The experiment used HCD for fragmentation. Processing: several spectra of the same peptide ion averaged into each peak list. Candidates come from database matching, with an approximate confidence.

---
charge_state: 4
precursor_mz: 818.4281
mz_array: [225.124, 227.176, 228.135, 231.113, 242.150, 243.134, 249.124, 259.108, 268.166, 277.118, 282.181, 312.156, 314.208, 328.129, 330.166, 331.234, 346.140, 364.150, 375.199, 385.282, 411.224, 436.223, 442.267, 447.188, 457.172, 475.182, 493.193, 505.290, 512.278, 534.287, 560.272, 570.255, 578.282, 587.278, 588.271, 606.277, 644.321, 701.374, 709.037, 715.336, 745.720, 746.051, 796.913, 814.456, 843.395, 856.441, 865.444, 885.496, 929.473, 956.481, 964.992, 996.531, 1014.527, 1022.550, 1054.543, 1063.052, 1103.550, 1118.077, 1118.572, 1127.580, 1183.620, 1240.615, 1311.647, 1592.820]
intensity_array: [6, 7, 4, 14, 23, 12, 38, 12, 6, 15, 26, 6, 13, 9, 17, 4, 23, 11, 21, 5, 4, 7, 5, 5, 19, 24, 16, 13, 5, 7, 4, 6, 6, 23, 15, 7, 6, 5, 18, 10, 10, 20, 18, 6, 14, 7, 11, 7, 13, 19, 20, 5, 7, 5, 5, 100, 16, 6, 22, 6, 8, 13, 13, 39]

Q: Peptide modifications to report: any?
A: Negative.

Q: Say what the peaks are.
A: 1063.052 -> y20++; 1592.820 -> y14; 249.124 -> a2; 282.181 -> int PAI; 475.182 -> b4-H2O; 242.150 -> int LQ; 587.278 -> y5; 346.140 -> b3-H2O; 1118.572 -> y21-NH3++; 375.199 -> y3; 964.992 -> y18++; 956.481 -> y8; 796.913 -> y14++; 709.037 -> y20+++; 330.166 -> int SEI; 493.193 -> b4; 1103.550 -> y9; 277.118 -> b2; 588.271 -> b5-H2O; 843.395 -> y7; 929.473 -> y17++; 1311.647 -> y11; 1240.615 -> y10; 314.208 -> int SLL; 243.134 -> int EI; 259.108 -> b2-H2O; 865.444 -> y15++; 364.150 -> b3; 715.336 -> y6; 1183.620 -> y22++; 1014.527 -> y19++; 227.176 -> int LL; 856.441 -> y15-H2O++; 606.277 -> b5; 225.124 -> int EI-H2O; 312.156 -> int SEI-H2O; 570.255 -> y5-NH3; 578.282 -> a5; 1118.077 -> y21-H2O++; 268.166 -> int PVA; 442.267 -> int SLLQ; 1054.543 -> y20-NH3++; 228.135 -> int VAG

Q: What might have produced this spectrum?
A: EFSEIVSLLQPVAGAHPAIAHFLQQPDAER [very high]

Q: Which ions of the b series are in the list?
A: b2, b3, b4 and b5.